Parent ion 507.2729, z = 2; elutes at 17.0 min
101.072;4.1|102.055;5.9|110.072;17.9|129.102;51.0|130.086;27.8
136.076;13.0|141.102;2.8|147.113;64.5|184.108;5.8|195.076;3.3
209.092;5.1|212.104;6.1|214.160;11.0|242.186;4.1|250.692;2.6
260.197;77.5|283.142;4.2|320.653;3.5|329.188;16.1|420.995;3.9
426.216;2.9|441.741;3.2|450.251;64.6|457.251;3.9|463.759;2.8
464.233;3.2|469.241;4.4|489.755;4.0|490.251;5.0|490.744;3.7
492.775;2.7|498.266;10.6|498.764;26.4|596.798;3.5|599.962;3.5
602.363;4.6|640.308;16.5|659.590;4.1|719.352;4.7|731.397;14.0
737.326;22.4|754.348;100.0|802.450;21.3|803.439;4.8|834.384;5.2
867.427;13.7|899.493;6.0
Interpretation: NPAERADLK
How sure: almost certain
Modifications: none | Elemental formula: C42H72N14O15 | Calculated monoisotopic mass: 1012.5302 Da | Explained intensity: 80% | Bond coverage: 6 of 8 | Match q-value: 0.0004 | Observed mass: 1012.531 Da | Residues the ladder does not order: R5-D7
Fragment assignments:
101.072;4.1 unassigned|102.055;5.9 E immonium|110.072;17.9 unassigned|129.102;51.0 y1-H2O|130.086;27.8 y1-NH3
136.076;13.0 unassigned|141.102;2.8 unassigned|147.113;64.5 y1|184.108;5.8 a2|195.076;3.3 b2-NH3
209.092;5.1 unassigned|212.104;6.1 b2|214.160;11.0 unassigned|242.186;4.1 y2-H2O|250.692;2.6 unassigned
260.197;77.5 y2|283.142;4.2 b3|320.653;3.5 unassigned|329.188;16.1 unassigned|420.995;3.9 unassigned
426.216;2.9 unassigned|441.741;3.2 y8-NH3^2+|450.251;64.6 y8^2+|457.251;3.9 unassigned|463.759;2.8 unassigned
464.233;3.2 unassigned|469.241;4.4 unassigned|489.755;4.0 unassigned|490.251;5.0 unassigned|490.744;3.7 unassigned
492.775;2.7 unassigned|498.266;10.6 precursor-H2O^2+|498.764;26.4 precursor-NH3^2+|596.798;3.5 unassigned|599.962;3.5 unassigned
602.363;4.6 y5|640.308;16.5 internal PAERAD|659.590;4.1 unassigned|719.352;4.7 unassigned|731.397;14.0 y6
737.326;22.4 b7-NH3|754.348;100.0 b7|802.450;21.3 y7|803.439;4.8 unassigned|834.384;5.2 unassigned
867.427;13.7 b8|899.493;6.0 y8

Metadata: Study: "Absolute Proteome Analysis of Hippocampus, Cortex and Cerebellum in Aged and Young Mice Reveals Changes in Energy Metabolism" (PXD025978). The sample material stems from Mus musculus. Sample conditions: strain: C57BL/10J; extract: SDS lysate, MED FASP LysC and trypsin digest. Proteins were digested with trypsin. Peptides were fragmented with HCD and the spectra were recorded on Q Exactive HF.